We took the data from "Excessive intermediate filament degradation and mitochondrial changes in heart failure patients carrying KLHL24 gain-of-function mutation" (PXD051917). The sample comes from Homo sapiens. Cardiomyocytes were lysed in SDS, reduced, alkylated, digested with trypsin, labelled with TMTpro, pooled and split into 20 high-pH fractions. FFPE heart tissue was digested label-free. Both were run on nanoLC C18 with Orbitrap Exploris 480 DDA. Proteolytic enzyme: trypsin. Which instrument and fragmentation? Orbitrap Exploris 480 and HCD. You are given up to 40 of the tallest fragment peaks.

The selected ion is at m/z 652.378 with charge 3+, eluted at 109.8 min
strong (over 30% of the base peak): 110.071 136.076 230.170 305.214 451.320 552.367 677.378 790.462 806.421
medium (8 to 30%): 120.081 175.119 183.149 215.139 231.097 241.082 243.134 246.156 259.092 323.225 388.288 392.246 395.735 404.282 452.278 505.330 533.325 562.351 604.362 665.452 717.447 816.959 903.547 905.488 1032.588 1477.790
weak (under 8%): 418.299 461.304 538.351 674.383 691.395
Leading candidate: (+304.21)-VGTDLLEEEITK(+304.21), near certain, 99%
Mods: a TMTpro tag on the N-terminus and a TMTpro tag on K12; Elemental formula: C74[13C]14H149N15[15N]4O29; Intensity explained: 59%; Backbone bonds with an ion: 10 of 11; Source protein: Elongation factor 1-delta (EEF1D, P29692); Residues: 254-265; Organism: Homo sapiens; Observed mass: 1954.112 Da
Identified fragments:
215.139	int(IT)
231.097	int(EE-CO)
241.082	int(EE-H2O)
243.134	int(LE)
259.092	int(EE)
305.214	intact tag
404.282	b1
451.320	y1
461.304	b2
552.367	y2
562.351	b3
665.452	y3
677.378	b4
790.462	b5
903.547	b6
1032.588	b7
1477.790	y10-NH3